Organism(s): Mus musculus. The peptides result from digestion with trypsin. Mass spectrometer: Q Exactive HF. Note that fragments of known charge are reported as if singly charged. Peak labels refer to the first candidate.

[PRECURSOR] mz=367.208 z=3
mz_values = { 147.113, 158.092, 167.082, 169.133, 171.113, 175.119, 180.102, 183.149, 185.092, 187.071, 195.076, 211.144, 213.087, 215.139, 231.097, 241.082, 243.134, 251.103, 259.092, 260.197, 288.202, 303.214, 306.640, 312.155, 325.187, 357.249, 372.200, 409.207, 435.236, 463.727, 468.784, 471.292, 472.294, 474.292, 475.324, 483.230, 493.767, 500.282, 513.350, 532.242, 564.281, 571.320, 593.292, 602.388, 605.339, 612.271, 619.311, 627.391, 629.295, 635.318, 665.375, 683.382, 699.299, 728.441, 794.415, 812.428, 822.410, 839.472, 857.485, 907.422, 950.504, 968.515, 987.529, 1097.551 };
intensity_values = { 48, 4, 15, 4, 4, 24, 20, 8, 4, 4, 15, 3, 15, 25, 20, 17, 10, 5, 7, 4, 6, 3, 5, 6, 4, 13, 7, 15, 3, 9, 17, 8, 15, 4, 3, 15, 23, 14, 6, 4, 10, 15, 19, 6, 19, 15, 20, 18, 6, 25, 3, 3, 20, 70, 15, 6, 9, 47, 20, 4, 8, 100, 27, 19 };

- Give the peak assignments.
  147.11 y1, 183.15 internal PL-CO, 211.14 internal PL, 213.09 internal ET-H2O, 215.14 a2, 231.10 internal ET, 241.08 internal EE-H2O, 243.13 b2, 259.09 internal EE, 260.20 y2, 357.25 y3, 372.20 internal TNR, 493.77 y8^2+, 513.35 y4, 627.39 y5, 728.44 y6, 822.41 b7-H2O, 839.47 y7-H2O, 857.49 y7, 968.52 y8-H2O

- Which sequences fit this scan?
  IEETNRPLK (near certain)

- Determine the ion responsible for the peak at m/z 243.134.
  The m/z 243.134 peak is b2, meaning the first 2 residues (IE), charge 1+.